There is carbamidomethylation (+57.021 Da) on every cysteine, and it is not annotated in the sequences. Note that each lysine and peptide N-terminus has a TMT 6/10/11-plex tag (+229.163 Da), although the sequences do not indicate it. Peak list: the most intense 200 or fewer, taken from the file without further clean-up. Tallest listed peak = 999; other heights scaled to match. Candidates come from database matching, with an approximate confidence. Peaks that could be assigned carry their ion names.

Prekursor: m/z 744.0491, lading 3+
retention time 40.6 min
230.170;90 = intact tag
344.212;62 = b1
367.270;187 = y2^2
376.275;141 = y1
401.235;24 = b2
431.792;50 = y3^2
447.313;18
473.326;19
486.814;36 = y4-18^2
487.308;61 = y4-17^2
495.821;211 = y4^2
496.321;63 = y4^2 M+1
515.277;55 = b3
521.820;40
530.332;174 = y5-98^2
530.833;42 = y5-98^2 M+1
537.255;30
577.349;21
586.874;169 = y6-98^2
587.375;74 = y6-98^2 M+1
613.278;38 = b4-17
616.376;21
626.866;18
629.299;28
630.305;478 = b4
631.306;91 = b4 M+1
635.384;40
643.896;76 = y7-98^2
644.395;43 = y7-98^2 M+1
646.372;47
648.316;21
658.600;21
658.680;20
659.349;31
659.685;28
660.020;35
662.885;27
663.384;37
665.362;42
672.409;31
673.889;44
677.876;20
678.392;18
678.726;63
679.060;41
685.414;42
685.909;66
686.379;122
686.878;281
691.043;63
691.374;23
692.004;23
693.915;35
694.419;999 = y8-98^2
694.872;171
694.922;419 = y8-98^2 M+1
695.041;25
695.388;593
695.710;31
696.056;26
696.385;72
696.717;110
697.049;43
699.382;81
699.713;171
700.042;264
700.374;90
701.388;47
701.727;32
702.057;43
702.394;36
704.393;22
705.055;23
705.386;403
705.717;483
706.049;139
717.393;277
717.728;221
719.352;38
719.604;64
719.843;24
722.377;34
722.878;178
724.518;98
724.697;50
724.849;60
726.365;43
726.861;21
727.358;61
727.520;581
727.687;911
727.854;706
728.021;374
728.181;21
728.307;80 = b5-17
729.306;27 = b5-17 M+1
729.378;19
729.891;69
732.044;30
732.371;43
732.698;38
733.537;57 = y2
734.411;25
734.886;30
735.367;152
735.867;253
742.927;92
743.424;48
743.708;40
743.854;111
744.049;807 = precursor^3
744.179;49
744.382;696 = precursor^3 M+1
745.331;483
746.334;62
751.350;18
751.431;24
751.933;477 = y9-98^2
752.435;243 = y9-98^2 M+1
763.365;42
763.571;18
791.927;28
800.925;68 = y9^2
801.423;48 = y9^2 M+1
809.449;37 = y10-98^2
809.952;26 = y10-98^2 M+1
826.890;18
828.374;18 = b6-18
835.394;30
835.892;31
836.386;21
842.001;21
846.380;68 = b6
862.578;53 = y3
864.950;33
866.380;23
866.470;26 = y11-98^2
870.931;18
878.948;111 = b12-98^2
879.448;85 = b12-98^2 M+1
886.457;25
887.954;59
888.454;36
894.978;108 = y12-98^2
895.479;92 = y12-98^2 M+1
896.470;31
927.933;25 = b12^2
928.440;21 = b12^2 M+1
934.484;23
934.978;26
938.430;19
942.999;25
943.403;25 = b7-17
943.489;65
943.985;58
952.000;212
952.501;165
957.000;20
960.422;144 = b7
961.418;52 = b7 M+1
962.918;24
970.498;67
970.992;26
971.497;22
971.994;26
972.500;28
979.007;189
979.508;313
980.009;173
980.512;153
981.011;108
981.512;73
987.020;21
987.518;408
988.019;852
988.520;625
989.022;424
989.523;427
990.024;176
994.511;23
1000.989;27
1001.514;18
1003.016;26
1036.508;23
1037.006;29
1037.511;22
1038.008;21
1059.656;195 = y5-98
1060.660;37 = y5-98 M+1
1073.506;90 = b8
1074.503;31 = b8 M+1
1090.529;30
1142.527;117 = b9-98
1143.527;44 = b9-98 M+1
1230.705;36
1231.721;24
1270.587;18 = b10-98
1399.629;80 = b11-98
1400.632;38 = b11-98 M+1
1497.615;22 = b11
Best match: NGNDDTNLS(+79.97)QEKK
Reliability: 99%
Not ruled out: none in contention
Theoretical neutral mass: 2229.1247 Da | Bond coverage: 11 of 12 | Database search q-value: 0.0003 | Order not shown by the fragments: D5-T6

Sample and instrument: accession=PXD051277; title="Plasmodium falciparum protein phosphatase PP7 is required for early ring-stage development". Sampled organism(s): Plasmodium falciparum 3D7. The study examines the role of the calcium-dependent phosphatase PP7 in asexual blood-stage Plasmodium falciparum using a rapamycin-inducible DiCre gene disruption line. Schizonts from vehicle (DMSO) and rapamycin-treated PP7-HA:loxP parasites (five replicates each) were pooled into one TMT10plex set for phosphoproteomics, so each run mixes both conditions. The sample: strain: 3D7 DiCre PP7-HA:loxP; material: schizonts (saponin-lysed parasite pellet); medium: RPMI 1640 with Albumax II in human erythrocytes; extract: SMOAC phosphopeptide enrichment, basic reversed-phase fractionation; tmt channels: vehicle (DMSO) vs rapamycin-induced PP7 disruption, 5 each; fraction: fraction 4. Proteins were digested with trypsin. These are CID spectra acquired on Orbitrap Eclipse.